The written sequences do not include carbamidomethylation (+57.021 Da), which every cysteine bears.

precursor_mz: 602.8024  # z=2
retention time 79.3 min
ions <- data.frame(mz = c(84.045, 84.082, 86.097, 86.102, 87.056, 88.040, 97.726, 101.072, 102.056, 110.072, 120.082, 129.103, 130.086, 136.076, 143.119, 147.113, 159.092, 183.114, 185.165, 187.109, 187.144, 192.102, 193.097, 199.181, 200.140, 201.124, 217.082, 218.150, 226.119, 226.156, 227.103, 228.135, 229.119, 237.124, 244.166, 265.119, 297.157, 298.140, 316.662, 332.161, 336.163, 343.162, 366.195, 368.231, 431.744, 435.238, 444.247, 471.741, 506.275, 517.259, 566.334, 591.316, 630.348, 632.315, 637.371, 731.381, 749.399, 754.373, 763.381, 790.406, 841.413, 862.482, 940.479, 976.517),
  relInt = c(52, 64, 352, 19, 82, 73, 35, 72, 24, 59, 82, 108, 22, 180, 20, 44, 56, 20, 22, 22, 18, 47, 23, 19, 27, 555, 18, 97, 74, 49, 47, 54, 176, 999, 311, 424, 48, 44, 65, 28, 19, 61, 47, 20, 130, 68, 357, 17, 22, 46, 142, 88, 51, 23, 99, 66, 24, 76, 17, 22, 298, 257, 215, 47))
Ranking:
* TYVSYFPEAK [almost certain]
Theoretical neutral mass: 1203.5812 Da
Mass error: +7.5 ppm
Bonds covered: 7 of 9
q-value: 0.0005
Source protein: Calponin-homology (CH) domain-containing protein (NEMVEDRAFT_v1g239614, A7RNL3)
Residues: 580-589
Organism: Nematostella vectensis
Ions assigned: 84.045 [immonium E-H2O], 84.082 [immonium K-NH3], 102.056 [immonium E], 120.082 [immonium F], 129.103 [y1-H2O], 130.086 [y1-NH3], 136.076 [immonium Y], 147.113 [y1], 187.109 [VS internal], 200.140 [y2-H2O], 201.124 [y2-NH3], 218.150 [y2], 227.103 [PE internal], 237.124 [a2], 265.119 [b2], 298.140 [PEA internal], 444.247 [y4], 591.316 [y5], 754.373 [y6], 841.413 [y7], 940.479 [y8]

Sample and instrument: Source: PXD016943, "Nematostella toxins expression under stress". The sample material stems from Nematostella vectensis. Sample details: material: whole polyps (3 females pooled); strain: North Carolina population; treatment: control (20 °C, normal conditions). The protease used was trypsin. Peptides were fragmented with HCD and the spectra were recorded on Q Exactive.